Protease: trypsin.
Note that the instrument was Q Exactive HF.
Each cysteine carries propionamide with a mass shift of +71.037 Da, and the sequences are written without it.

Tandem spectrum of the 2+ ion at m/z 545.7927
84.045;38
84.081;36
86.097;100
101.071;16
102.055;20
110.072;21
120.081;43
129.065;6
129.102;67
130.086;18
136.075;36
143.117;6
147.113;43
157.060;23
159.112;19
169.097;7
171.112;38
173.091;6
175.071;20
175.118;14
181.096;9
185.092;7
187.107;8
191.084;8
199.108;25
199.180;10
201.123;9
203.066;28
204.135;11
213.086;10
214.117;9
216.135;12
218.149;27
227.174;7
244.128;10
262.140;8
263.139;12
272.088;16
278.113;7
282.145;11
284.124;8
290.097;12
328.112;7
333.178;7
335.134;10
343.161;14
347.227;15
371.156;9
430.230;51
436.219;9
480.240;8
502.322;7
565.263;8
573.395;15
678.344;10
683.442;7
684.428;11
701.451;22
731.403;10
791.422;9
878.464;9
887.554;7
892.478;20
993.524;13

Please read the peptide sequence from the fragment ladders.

The uncharged mass of the precursor at m/z 545.7927 (2+) is 1089.571 Da.

Series: y; read from: C-terminus; start: water plus a proton (19.018):
y1 147.113: +128.095 = K
y2 204.135: +57.022 = G
y4 436.219: +232.084 = a gap consistent with M + T
y5 565.263: +129.044 = E
y6 678.344: +113.081 = L/I
y7 791.422: +113.078 = L/I
y8 892.478: +101.056 = T
y9 993.524: +101.046 = T
Difference between MH+ and the last y ion: 97.05 = P

From these steps alone: PTTLLE{232.084}GK. Leu and Ile weigh the same, so both are written L.

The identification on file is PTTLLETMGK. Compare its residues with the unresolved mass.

TM weighs 232.088, for the gap of 232.084.
Calculated mass 1089.574 Da; observed 1089.571 Da.

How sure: firm
Assignments: y1 +K (147.113); y2 +G (204.135); y4 +TM (436.219); y5 +E (565.263); y6 +L (678.344); y7 +L (791.422); y8 +T (892.478); y9 +T (993.524); b2 +PT (199.108); y1-18 (129.102); y1-17 (130.086); y2-17 (187.107); b2-18 (181.096); b3-18 (282.145); a2 (171.112); Imm-E-18 (84.045); Imm-K-17 (84.081); Imm-L/I (86.097); Imm-E (102.055)